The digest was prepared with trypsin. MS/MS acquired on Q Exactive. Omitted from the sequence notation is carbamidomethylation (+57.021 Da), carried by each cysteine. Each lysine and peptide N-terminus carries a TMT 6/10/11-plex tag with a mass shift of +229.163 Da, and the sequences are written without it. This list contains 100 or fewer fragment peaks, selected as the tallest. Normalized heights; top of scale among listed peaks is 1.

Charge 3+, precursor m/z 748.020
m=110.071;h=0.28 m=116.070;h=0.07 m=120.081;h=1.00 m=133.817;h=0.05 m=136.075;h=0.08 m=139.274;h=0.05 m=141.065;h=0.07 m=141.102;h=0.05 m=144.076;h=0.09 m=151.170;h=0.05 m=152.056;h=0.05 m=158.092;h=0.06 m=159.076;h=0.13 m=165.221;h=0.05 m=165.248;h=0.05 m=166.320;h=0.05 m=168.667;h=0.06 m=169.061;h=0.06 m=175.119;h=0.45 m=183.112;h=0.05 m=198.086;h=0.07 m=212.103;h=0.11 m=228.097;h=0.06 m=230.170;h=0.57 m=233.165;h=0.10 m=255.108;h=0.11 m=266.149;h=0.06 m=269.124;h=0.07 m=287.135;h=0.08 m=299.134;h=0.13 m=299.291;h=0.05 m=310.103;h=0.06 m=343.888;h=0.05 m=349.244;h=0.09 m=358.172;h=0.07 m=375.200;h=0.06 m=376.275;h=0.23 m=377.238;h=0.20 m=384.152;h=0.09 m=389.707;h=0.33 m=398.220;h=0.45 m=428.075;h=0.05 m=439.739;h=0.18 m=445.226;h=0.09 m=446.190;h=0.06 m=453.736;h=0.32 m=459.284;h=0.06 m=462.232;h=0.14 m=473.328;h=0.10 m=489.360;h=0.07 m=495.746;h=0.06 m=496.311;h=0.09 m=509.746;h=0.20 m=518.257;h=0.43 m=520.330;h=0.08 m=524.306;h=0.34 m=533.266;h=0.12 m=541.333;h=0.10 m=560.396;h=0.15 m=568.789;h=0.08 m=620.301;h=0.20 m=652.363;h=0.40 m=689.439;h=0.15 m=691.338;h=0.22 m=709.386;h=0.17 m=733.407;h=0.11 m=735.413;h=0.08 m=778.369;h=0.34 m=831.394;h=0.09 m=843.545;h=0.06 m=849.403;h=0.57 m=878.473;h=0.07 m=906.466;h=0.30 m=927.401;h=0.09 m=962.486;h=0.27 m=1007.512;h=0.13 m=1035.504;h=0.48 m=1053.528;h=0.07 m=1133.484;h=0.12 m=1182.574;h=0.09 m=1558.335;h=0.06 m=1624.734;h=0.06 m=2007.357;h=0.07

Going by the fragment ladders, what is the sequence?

The 3+ precursor at m/z 748.020 corresponds to a neutral mass of 2241.038 Da.

y ladder from the C-terminus, baseline water + proton = 19.018:
y1 175.119: +156.101 = R
y3 375.200: +200.081 = a gap consistent with A + E
y4 462.232: +87.032 = S
y5 533.266: +71.034 = A
y6 620.301: +87.035 = S
y7 691.338: +71.037 = A
y8 778.369: +87.031 = S
y9 849.403: +71.034 = A
y10 962.486: +113.083 = L/I
Going from the last y ion to the whole peptide (MH+): 1279.56 = a gap, not read here

Starting from a proton (1.007), the b series reads from the N-terminus:
b1 377.238: +376.231 = F with the terminal +229.16
b2 524.306: +147.068 = F
b3 652.363: +128.057 = Q
b4 709.386: +57.023 = G
b 1133.484: +424.098 = a gap, not read here

Between the cleavages of b 1133.484 and y 962.486, by the precursor mass: 147.08 = F

Result: FFQG<gap 424.098>FLASASAS<gap 200.081>R, incomplete where a mass is shown. Read L as L or I.

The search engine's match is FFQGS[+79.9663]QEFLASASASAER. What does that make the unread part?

424.098: S[+79.9663]QE, 424.100 by calculation
200.081: AE, 200.080 by calculation
The whole peptide comes to 2241.031 Da, against 2241.038 measured.

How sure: 0.99
Labelled peaks:
mz,ion
175.119,y1+
375.200,y3+
462.232,y4+
533.266,y5+
620.301,y6+
691.338,y7+
778.369,y8+
849.403,y9+
962.486,y10+
377.238,b1+
524.306,b2+
652.363,b3+
709.386,b4+
1133.484,b7+
158.092,y1-NH3+
287.135,y2-NH3+
358.172,y3-NH3+
831.394,y9-H2O+
906.466,b6-H3PO4+
1035.504,b7-H3PO4+
1182.574,b8-H3PO4+
349.244,a1+
496.311,a2+
141.065,int(AS-H2O)
159.076,int(AS)
518.257,int(QEFL)
120.081,imm(F)
230.170,tag ion